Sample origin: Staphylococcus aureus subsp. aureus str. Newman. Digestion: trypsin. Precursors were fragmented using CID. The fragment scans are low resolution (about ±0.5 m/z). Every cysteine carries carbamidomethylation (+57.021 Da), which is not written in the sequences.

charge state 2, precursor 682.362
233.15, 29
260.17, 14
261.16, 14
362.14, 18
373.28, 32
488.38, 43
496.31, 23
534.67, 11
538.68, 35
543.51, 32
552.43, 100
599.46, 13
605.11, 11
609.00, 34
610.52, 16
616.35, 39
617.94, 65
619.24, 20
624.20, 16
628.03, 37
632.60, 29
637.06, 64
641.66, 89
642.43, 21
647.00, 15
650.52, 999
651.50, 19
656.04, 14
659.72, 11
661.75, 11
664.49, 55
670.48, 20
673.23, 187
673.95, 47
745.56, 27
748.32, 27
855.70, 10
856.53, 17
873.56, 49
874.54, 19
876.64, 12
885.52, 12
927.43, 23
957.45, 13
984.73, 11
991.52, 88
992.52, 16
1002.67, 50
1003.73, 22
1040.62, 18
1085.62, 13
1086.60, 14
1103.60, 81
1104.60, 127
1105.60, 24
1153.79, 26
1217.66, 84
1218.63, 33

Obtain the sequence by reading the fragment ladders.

The precursor, m/z 682.362 with charge state 2+, has neutral mass 1362.709 Da.

y series, read from the C-terminus, beginning at water plus a proton (19.018):
y 488.38: +469.36 = a gap, not read here
y 616.35: +127.97 = K/Q
y 745.56: +129.21 = E
y 873.56: +128.00 = K/Q
y 1002.67: +129.11 = E
y 1103.60: +100.93 = T
Step from the last y ion to MH+: 260.12 = a mass that would fit E + M, or F + L/I, or L/I + M(+15.99), or P + Y

b series read N-terminus first; origin at a proton (1.007):
b 619.24: +618.23 = a gap, not read here
b 748.32: +129.08 = E
b 991.52: +243.20 = a mass that would fit D + K/Q, or E + N, or G + W, or R + S
b 1104.60: +113.08 = L/I
b 1217.66: +113.06 = L/I
From the final b ion to the full peptide (MH+, water subtracted): 128.05 = K/Q

From b 991.52, y 488.38 and the neutral mass: 115.18 = D

These singly charged ions give only part of the sequence: [gap 260.12]TE(K/Q)E(K/Q)DLL(K/Q). Read L as L or I.

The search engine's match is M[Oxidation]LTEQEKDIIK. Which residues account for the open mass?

260.12 Da is M[Oxidation]L, whose residues add up to 260.119.
Calculated mass 1362.706 Da; observed 1362.709 Da.

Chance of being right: 0.99
Interpreted peaks:
ion	m/z
p-H2O²⁺	673.23
b9	1104.60
y9²⁺	552.43
b8	991.52
b10	1217.66
y9	1103.60
y8	1002.67
y7	873.56
y4	488.38
y5	616.35
y10²⁺	609.00
b10 isotope	1218.63
a2	233.15
y6	745.56
b6	748.32
b9 isotope	1105.60
b8²⁺	496.31
y8 isotope	1003.73
b5	619.24
y7 isotope	874.54
b8 isotope	992.52